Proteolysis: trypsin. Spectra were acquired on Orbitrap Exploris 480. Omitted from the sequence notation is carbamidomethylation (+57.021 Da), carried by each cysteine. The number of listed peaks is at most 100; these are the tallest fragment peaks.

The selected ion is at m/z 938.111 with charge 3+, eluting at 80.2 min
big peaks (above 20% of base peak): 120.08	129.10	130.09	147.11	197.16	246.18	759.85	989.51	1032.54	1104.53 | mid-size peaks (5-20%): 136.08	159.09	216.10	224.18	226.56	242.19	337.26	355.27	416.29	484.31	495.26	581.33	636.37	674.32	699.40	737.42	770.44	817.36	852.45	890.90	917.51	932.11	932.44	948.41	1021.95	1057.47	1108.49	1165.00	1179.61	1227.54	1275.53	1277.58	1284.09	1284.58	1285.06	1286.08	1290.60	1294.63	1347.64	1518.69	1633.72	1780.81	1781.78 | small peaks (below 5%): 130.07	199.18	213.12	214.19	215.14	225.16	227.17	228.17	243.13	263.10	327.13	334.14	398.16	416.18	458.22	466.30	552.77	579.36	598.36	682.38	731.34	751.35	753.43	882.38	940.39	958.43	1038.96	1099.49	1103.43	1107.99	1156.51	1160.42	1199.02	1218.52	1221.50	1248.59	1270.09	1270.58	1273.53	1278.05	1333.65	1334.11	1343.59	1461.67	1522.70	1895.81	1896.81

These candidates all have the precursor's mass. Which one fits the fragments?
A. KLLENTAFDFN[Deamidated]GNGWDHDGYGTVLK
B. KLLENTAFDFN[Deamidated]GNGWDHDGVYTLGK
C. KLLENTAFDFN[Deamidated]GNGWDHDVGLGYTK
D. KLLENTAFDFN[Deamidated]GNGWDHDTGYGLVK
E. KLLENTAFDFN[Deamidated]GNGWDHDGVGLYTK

D, which is KLLENTAFDFN[Deamidated]GNGWDHDTGYGLVK.

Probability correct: 0.99
Fragment ions: {"imm. F": 120.08, "y1-H2O": 129.10, "y1-NH3": 130.09, "imm. Y": 136.08, "y1": 147.11, "imm. W": 159.09, "LL-CO internal": 199.18, "a2": 214.19, "LE-CO internal": 215.14, "NT internal": 216.10, "b2-H2O": 224.18, "b2-NH3": 225.16, "LL internal": 227.17, "y2-H2O": 228.17, "b2": 242.19, "LE internal": 243.13, "y2": 246.18, "FD internal": 263.10, "AFD internal": 334.14, "b3-H2O": 337.26, "b3": 355.27, "ENTA internal": 416.18, "y4": 416.29, "b4-H2O": 466.30, "b4": 484.31, "y9^2": 495.26, "y10^2": 552.77, "y5": 579.36, "b5-NH3": 581.33, "b5": 598.36, "y6": 636.37, "y12^2": 674.32, "b6-NH3": 682.38, "b6": 699.40, "y13^2": 731.34, "y7": 737.42, "y14-NH3^2": 751.35, "y14^2": 759.85, "b7": 770.44, "y15^2": 817.36, "y8": 852.45, "y16-NH3^2": 882.38, "y16^2": 890.90, "b8": 917.51, "precursor-H2O^3": 932.11, "precursor-NH3^3": 932.44, "y17^2": 948.41, "y9": 989.51, "y18^2": 1021.95, "b9": 1032.54, "y19^2": 1057.47, "y20-NH3^2": 1099.49, "y10": 1104.53, "y20^2": 1107.99, "b20-H2O^2": 1108.49, "y21-NH3^2": 1156.51, "y21^2": 1165.00, "b10": 1179.61, "b21^2": 1199.02, "b22-H2O^2": 1218.52, "b22^2": 1227.54, "b23^2": 1284.09, "b23^2 M+1": 1284.58, "y23^2": 1286.08, "y11": 1290.60, "b11": 1294.63, "b12-H2O": 1333.65, "y24-NH3^2": 1334.11, "y12": 1347.64, "y13": 1461.67, "y14": 1518.69, "b14": 1522.70, "y15": 1633.72, "y16": 1780.81, "y17": 1895.81, "y17 M+1": 1896.81}